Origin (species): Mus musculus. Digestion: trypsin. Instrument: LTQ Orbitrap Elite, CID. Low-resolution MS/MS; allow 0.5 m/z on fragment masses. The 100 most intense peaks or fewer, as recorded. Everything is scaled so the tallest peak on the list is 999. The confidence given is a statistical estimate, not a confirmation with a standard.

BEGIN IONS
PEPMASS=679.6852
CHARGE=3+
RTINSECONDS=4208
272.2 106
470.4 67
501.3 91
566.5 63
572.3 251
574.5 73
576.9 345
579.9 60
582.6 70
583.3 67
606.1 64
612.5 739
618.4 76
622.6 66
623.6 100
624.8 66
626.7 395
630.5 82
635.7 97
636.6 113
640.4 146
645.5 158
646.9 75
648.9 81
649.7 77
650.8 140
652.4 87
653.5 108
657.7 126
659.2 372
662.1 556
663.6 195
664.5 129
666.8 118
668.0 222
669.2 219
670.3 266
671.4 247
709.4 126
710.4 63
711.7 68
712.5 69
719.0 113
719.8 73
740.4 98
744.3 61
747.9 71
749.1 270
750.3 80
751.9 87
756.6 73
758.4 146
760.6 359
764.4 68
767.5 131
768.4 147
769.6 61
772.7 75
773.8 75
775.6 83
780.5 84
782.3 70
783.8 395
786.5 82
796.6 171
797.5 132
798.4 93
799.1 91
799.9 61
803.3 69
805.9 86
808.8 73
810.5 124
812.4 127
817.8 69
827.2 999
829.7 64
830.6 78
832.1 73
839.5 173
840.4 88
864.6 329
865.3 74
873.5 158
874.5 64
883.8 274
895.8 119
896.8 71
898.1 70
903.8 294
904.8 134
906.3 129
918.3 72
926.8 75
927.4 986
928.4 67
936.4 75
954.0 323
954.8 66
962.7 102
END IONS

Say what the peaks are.
501.3 (y3 +YYR), 572.3 (y4 +A), 758.4 (y5 +W), 873.5 (y6 +D), 626.7 (y10(2+)), 719.0 (y11(2+) +K[+57.0215]), 783.8 (y12(2+) +E), 827.2 (y13(2+) +S), 927.4 (y15(2+) +SL), 962.7 (y16(2+) +A), 272.2 (b3 +LAS), 786.5 (b7), 640.4 (b12(2+)), 740.4 (y5-H2O), 883.8 (y14(2+) or b8), 874.5 (y6 isotope)

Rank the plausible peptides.
LASLSEK[+57.0215]PPAIDWAYYR (prob. 0.85)

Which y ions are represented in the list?
y3, y4, y5, y6, y10, y11, y12, y13, y15 and y16.

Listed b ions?
b3, b7 and b12.

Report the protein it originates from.
ATP synthase peripheral stalk subunit d, mitochondrial (Atp5pd, Q9DCX2), residues 42 to 58.